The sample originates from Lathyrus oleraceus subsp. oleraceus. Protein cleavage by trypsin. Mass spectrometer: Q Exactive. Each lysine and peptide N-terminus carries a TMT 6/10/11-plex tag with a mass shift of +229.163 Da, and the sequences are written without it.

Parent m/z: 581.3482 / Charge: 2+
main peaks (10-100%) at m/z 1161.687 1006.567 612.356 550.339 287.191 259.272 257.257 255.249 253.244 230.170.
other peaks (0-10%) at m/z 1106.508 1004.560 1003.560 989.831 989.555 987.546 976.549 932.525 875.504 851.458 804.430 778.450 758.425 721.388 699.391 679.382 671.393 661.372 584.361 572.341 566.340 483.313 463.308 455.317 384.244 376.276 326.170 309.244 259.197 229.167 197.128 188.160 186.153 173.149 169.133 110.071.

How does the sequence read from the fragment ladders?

Neutral mass 1160.682 Da (precursor m/z 581.3482, 2+).

y ladder (C-terminus first), start = water + proton (19.018):
y1 376.276: +357.258 = K(+229.16)
y2 463.308: +87.032 = S
y3 550.339: +87.031 = S
y4 679.382: +129.043 = E
y5 778.450: +99.068 = V
y6 875.504: +97.054 = P
Remainder from the last y ion to MH+: 286.19 = G with the terminal +229.16

For the b series, read from the N-terminus and start from a proton (1.007):
b1 287.191: +286.184 = G with the terminal +229.16
b2 384.244: +97.053 = P
b3 483.313: +99.069 = V
b4 612.356: +129.043 = E
b5 699.391: +87.035 = S
How far from the last b ion to MH+ minus water? 444.29 = a gap that could be K(+229.16) + S

The peptide assignment is GPVESSK, for which the calculated mass is 1160.681 Da.

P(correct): 99%
Fragment annotation: 1161.687 = precursor; 230.170 = cleaved tag; 550.339 = y3; 287.191 = b1; 612.356 = b4; 455.317 = a3; 679.382 = y4; 875.504 = y6; 376.276 = y1; 463.308 = y2; 483.313 = b3; 259.197 = a1; 584.361 = a4; 699.391 = b5; 384.244 = b2; 661.372 = y4-H2O; 572.341 = precursor-H2O^2; 671.393 = a5; 778.450 = y5; 326.170 = int PVE